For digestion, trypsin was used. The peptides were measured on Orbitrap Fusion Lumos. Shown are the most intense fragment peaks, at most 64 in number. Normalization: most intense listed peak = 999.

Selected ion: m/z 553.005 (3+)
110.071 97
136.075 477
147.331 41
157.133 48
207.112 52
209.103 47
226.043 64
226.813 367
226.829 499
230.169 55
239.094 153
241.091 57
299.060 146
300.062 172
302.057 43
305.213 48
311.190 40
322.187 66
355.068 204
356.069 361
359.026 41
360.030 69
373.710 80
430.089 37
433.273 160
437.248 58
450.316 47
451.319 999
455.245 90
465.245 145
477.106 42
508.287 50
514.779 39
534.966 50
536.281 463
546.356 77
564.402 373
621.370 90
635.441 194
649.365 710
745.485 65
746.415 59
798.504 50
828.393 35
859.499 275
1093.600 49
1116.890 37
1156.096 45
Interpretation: DLVHAIPLYAIK[+304.2071], 0.99
Modifications: a TMTpro tag on K12 | Chemical formula: C73[13C]7H130N16[15N]2O19 | Share of listed intensity explained: 58% | Bonds covered: 8 of 11 | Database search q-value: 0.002 | Precursor neutral mass: 1655.993 Da | Order not shown by the fragments: D1-H4
Peaks accounted for: 110.07: Imm-H | 136.08: Imm-Y | 209.10: internal HA | 305.21: intact tag | 322.19: internal HAI | 373.71: b_7++ | 437.25: a_4 | 451.32: y_1 | 465.25: b_4 | 508.29: a_5 | 536.28: b_5 | 564.40: y_2 | 621.37: a_6 | 635.44: y_3 | 649.37: b_6 | 746.42: b_7 | 798.50: y_4 | 859.50: b_8 | 1093.60: b_10